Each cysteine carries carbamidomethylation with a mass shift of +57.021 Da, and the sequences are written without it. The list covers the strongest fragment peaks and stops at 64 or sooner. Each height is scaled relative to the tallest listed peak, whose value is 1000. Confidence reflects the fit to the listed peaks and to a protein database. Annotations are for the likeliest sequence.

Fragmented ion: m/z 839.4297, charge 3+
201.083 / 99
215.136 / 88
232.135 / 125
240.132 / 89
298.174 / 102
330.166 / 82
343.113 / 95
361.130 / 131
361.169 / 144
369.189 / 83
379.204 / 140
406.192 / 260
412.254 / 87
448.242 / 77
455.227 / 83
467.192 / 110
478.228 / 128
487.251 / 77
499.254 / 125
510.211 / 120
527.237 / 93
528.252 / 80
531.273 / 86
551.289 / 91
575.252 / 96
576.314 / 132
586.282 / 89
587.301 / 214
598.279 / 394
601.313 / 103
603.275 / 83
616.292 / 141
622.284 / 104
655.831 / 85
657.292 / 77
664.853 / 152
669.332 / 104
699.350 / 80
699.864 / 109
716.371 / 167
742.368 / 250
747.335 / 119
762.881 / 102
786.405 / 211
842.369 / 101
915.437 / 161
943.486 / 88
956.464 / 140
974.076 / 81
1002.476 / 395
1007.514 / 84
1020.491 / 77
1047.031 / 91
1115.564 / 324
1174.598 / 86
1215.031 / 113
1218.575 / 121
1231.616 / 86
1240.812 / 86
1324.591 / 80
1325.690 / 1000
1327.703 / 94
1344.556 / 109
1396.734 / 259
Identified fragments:
379.204 y3 +FGR
587.301 y5 +AH
786.405 y7 +AQ
915.437 y8 +E
1002.476 y9 +S
1115.564 y10 +L
1325.690 y12 +PI
1396.734 y13 +A
406.192 b3 +ELY
576.314 b5 +VA
1047.031 y21-H2O 2+
487.251 b4-H2O
716.371 b7-H2O
215.136 a2
330.166 internal LSE
Leading candidate: ELYVAASEGSIAPILSEAQAHFGR
How sure: probable, 90%
Elemental formula: C112H174N30O36 | Calculated monoisotopic mass: 2515.2707 Da | Bonds covered: 10 of 23 | Protein match: FAD synthase (Flad1, Q8R123) | Organism: Mus musculus | Measured neutral mass: 2515.267 Da | Order not shown by the fragments: E1-Y3, V4-A5, A6-I11, P13-I14, A18-Q19, A20-H21, F22-R24

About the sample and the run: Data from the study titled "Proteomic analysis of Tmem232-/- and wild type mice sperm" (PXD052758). This one is from Mus musculus. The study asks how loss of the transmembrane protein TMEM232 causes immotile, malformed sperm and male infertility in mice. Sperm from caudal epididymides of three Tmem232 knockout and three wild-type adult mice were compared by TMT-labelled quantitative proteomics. Recorded for this sample: material: sperm from caudal epididymis; time: 8 weeks old; multiplexed genotypes: Tmem232 knockout and wild type. The sample was digested using trypsin. Source instrument: timsTOF Pro. Multiply charged fragments may be listed at their singly charged m/z, since the data were charge-deconvoluted.